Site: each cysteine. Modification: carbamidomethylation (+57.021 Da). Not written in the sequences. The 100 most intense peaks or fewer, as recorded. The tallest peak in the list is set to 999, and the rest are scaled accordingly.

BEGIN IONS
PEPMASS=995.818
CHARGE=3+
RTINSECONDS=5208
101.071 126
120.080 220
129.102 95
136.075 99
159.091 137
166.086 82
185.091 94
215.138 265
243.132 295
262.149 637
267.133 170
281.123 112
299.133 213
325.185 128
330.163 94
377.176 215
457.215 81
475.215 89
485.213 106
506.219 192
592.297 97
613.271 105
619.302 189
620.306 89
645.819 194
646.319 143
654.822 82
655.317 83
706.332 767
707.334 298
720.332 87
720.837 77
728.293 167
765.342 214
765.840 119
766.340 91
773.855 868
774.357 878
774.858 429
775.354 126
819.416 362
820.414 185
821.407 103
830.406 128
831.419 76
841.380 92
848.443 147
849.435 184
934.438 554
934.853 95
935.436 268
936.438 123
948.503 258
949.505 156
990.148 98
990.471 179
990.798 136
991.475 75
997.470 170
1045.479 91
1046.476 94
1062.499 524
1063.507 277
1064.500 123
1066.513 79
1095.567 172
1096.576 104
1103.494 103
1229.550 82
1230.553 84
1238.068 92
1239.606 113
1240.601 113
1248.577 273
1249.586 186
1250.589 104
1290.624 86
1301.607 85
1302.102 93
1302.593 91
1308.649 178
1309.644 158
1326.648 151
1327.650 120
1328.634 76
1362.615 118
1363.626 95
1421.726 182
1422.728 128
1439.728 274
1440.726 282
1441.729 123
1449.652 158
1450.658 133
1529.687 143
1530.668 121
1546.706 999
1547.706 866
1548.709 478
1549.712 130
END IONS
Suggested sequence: LESYVKEVFGSSLPSNWQDISLEDSR
Confidence in the match: 0.99
Modifications: none
Share of listed intensity explained: 84%
Backbone bonds with an ion: 20 of 25
Measured neutral mass: 2984.432 Da
Interpreted peaks: 101.071 -> immonium Q, 120.080 -> immonium F, 136.075 -> immonium Y, 159.091 -> immonium W, 185.091 -> internal PS, 215.138 -> a2, 243.132 -> b2, 262.149 -> y2, 281.123 -> internal PSN-H2O, 299.133 -> internal PSN, 330.163 -> b3, 377.176 -> y3, 475.215 -> b4-H2O, 485.213 -> internal PSNW, 506.219 -> y4, 592.297 -> b5, 613.271 -> internal PSNWQ, 619.302 -> y5, 620.306 -> y5 13C, 654.822 -> b12-H2O++, 655.317 -> b12-NH3++, 706.332 -> y6, 707.334 -> y6 13C, 728.293 -> internal PSNWQD, 765.342 -> y13-NH3++, 765.840 -> y13-NH3++ 13C, 766.340 -> y13-NH3++ 13C2, 773.855 -> y13++, 774.357 -> y13++ 13C, 774.858 -> y13++ 13C2, 775.354 -> y13++ 13C3, 819.416 -> y7, 820.414 -> y7 13C, 830.406 -> y14++, 849.435 -> b7, 934.438 -> y8, 935.436 -> y8 13C, 936.438 -> y8 13C2, 948.503 -> b8, 949.505 -> b8 13C, 990.148 -> p-NH3+++, 1045.479 -> y9-NH3, 1046.476 -> y9-NH3 13C, 1062.499 -> y9, 1063.507 -> y9 13C, 1095.567 -> b9, 1096.576 -> b9 13C, 1230.553 -> y10-H2O, 1239.606 -> b11, 1240.601 -> b22++, 1248.577 -> y10, 1249.586 -> y10 13C, 1250.589 -> y10 13C2, 1308.649 -> b12-H2O, 1309.644 -> b12-H2O 13C, 1326.648 -> b12, 1327.650 -> b12 13C, 1328.634 -> y23++, 1362.615 -> y11, 1363.626 -> y11 13C, 1421.726 -> b13-H2O, 1422.728 -> b13-H2O 13C, 1439.728 -> b13, 1440.726 -> b13 13C, 1441.729 -> b13 13C2, 1449.652 -> y12, 1450.658 -> y12 13C, 1529.687 -> y13-NH3, 1546.706 -> y13, 1547.706 -> y13 13C, 1548.709 -> y13 13C2, 1549.712 -> y13 13C3

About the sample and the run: Species: Homo sapiens. Digestion: trypsin. The peptide ions were fragmented by HCD.